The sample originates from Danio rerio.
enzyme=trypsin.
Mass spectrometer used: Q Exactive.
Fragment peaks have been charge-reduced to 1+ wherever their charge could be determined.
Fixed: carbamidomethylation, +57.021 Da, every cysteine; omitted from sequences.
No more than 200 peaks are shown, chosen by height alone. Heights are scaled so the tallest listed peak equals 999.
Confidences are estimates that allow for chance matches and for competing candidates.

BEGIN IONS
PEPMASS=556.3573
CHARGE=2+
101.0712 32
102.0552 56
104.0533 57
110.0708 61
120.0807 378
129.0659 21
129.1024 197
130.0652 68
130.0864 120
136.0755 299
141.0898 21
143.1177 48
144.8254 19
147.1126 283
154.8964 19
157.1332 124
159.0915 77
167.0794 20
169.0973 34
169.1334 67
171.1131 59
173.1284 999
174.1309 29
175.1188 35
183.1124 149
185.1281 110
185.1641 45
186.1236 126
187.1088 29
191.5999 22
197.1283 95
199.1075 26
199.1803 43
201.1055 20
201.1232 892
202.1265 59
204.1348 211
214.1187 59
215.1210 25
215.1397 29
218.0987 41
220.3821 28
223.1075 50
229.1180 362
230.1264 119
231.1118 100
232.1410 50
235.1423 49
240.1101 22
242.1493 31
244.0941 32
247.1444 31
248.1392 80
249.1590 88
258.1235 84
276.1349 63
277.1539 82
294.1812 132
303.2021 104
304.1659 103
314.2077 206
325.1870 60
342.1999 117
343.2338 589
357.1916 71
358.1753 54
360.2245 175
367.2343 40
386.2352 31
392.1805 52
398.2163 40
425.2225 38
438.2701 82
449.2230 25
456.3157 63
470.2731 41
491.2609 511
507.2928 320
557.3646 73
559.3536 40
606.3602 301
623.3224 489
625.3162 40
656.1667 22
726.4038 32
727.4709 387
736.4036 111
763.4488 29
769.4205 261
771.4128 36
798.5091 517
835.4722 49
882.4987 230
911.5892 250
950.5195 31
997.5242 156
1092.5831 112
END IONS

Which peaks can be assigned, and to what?
mz,ion
147.1126,y(1)
343.2338,y(3)
456.3157,y(4)
727.4709,y(7)
798.5091,y(8)
911.5892,y(9)
201.1232,b(2)
314.2077,b(3)
129.1024,y(1)-H2O
130.0864,y(1)-NH3
183.1124,b(2)-H2O
367.2343,b(4)-H2O
173.1284,a(2)
242.1493,internal-LAG
174.1309,a(2) isotope
202.1265,b(2) isotope

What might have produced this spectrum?
SLLAGLTLPVK
Confidence in the match: 99%
Other contenders: none in contention

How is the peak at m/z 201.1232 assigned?
The peak at m/z 201.1232 is the ion b(2), which here means the first 2 residues (SL), charge 1+.

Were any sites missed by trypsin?
No.